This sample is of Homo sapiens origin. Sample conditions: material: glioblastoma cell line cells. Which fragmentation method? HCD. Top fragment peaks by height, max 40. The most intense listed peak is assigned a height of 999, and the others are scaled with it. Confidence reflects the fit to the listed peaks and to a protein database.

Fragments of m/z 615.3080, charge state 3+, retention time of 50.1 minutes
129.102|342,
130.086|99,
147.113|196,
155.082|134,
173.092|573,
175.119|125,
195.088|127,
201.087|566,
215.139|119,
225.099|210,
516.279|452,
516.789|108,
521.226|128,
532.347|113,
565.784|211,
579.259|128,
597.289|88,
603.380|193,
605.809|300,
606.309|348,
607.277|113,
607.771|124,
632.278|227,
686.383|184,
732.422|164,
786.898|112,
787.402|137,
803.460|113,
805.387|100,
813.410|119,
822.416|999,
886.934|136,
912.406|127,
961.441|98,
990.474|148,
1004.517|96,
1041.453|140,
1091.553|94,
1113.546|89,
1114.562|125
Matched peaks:
* 129.102 = y1-H2O
* 130.086 = y1-NH3
* 147.113 = y1
* 173.092 = a2
* 201.087 = b2
* 521.226 = b9++
* 532.347 = y5
* 603.380 = y6
* 732.422 = y7
* 786.898 = y14++
* 787.402 = y14++ 13C
* 803.460 = y8
* 813.410 = y15-H2O++
* 822.416 = y15++
* 886.934 = y16++
* 912.406 = b8
* 1041.453 = b9
Possible identities:
1) AEAERPEEQ(deam)AEASGLKK (near certain)
Calculated monoisotopic mass: 1842.8959 Da
Precursor error: +3.4 ppm
Intensity explained: 53%
Backbone bonds with an ion: 9 of 16
Organism: Homo sapiens
Order not shown by the fragments: E4-E8, S13-K16